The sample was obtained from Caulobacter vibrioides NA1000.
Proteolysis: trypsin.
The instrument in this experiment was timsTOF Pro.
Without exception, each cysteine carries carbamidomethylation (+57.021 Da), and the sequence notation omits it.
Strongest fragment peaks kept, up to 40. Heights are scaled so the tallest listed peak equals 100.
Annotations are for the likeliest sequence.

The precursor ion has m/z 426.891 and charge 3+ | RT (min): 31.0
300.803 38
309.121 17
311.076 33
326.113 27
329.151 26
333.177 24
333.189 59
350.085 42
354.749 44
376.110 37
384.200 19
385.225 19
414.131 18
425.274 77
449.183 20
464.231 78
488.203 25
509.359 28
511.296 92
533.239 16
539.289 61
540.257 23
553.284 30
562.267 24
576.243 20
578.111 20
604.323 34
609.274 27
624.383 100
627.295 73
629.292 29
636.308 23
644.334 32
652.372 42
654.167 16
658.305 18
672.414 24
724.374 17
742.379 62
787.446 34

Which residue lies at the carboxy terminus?
It is arginine (R).

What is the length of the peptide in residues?
It contains 11 residues.

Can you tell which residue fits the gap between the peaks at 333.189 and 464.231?
Difference 131.042, in line with methionine (M) (residue mass 131.040).

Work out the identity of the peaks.
329.151: b3
333.189: y3
464.231: y4
511.296: a5
539.289: b5
609.274: y5-H2O
624.383: a6
627.295: y5
652.372: b6

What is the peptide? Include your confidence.
DGRPLLYMSAR
Reliability: very strong, 99%

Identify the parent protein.
tRNA (guanine-N(1)-)-methyltransferase (trmD, Q9ABM9), residues 80 to 90.

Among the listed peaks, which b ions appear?
b3, b5 and b6.